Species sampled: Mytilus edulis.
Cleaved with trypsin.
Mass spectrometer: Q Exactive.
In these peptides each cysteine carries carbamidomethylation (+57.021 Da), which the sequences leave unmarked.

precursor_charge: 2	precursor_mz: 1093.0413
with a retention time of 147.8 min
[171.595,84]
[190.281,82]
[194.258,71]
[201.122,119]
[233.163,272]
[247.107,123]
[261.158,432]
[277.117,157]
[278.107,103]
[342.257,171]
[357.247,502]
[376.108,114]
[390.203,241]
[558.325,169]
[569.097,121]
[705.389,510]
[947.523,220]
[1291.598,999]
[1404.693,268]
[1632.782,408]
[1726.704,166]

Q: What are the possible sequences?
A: LFEYDLLNDDEIFSNPLK (0.99)

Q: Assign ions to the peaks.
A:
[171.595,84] [none]
[190.281,82] [none]
[194.258,71] [none]
[201.122,119] [none]
[233.163,272] [a2]
[247.107,123] [none]
[261.158,432] [b2]
[277.117,157] [internal FE]
[278.107,103] [none]
[342.257,171] [none]
[357.247,502] [y3]
[376.108,114] [none]
[390.203,241] [b3]
[558.325,169] [y5]
[569.097,121] [none]
[705.389,510] [y6]
[947.523,220] [y8]
[1291.598,999] [y11]
[1404.693,268] [y12]
[1632.782,408] [y14]
[1726.704,166] [none]